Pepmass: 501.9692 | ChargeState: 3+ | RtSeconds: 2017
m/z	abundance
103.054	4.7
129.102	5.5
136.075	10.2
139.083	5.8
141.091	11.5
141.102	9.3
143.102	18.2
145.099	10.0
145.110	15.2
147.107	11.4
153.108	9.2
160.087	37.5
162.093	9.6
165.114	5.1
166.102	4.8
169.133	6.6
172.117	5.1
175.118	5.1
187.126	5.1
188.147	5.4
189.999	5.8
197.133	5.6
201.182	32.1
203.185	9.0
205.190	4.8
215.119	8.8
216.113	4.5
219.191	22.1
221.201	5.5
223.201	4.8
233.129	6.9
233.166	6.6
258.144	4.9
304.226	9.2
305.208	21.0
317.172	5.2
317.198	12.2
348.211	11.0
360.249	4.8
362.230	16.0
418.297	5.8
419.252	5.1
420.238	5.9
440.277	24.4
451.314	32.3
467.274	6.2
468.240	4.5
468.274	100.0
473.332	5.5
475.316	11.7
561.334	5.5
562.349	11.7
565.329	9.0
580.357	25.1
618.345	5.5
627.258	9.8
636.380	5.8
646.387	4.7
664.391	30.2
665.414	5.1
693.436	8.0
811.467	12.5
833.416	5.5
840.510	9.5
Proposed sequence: (itraq8)-YPVFLEK(itraq8)
Match confidence: almost certain
Calculated monoisotopic mass: 1502.8958 Da; Intensity explained: 37%; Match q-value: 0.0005; Protein match: 26S proteasome non-ATPase regulatory subunit 5 (Psmd5, Q8BJY1); Position in protein: 293-299; Species: Mus musculus; Neutral mass: 1502.886 Da
Annotation: {"136.08": "imm Y", "440.28": "a1+", "451.31": "y1+", "468.27": "b1+", "562.35": "y2-H2O+", "565.33": "b2+", "580.36": "y2+", "646.39": "b3-H2O+", "664.39": "b3+", "693.44": "y3+", "811.47": "b4+", "840.51": "y4+"}

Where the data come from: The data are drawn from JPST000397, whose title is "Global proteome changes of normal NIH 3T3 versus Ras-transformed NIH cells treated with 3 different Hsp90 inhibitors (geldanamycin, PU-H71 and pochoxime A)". Sample: Mus musculus. The enzyme used for digestion was trypsin. Acquisition instrument: TripleTOF 5600.